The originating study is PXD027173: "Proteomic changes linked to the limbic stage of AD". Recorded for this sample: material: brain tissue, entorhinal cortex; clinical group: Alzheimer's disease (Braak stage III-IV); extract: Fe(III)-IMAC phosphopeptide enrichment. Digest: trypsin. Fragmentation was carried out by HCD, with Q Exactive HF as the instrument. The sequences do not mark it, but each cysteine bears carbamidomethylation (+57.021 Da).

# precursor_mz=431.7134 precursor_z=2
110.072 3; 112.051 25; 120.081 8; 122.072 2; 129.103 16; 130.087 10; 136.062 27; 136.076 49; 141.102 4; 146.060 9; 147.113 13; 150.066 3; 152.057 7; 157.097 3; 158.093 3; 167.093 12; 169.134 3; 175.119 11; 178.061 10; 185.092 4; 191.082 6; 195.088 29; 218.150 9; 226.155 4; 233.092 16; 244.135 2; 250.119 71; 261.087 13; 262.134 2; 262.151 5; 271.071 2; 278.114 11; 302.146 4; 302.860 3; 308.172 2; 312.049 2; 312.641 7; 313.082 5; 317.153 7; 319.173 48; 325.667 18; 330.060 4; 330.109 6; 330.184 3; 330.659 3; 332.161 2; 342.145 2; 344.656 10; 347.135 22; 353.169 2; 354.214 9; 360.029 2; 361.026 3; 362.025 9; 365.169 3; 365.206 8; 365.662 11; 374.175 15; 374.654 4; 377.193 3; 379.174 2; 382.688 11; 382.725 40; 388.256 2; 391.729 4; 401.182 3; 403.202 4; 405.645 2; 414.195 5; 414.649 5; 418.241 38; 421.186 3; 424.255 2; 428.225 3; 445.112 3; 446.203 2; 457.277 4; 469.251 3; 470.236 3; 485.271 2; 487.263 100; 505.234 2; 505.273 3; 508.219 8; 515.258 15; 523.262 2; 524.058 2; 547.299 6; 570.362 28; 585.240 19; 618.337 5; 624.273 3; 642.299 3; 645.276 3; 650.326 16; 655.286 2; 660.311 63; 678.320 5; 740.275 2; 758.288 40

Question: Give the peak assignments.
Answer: 110.07: imm(H), 129.10: y1-H2O, 130.09: y1-NH3, 147.11: y1, 167.09: a2, 195.09: b2, 218.15: y2, 308.17: b3, 325.67: y6-H2O^2, 354.21: y7-H3PO4^2, 377.19: b4-H3PO4, 382.73: prec-H3PO4^2, 388.26: y4, 403.20: y7^2, 457.28: y5-H3PO4, 547.30: b6-H3PO4, 570.36: y6-H3PO4, 618.34: b7-H3PO4, 645.28: b6, 650.33: y6-H2O

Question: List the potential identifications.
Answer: GHLS(ph)GLAK - 0.99

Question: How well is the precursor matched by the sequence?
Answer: +1.5 ppm, based on a calculated m/z of 431.7128.

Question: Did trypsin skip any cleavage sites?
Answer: None present.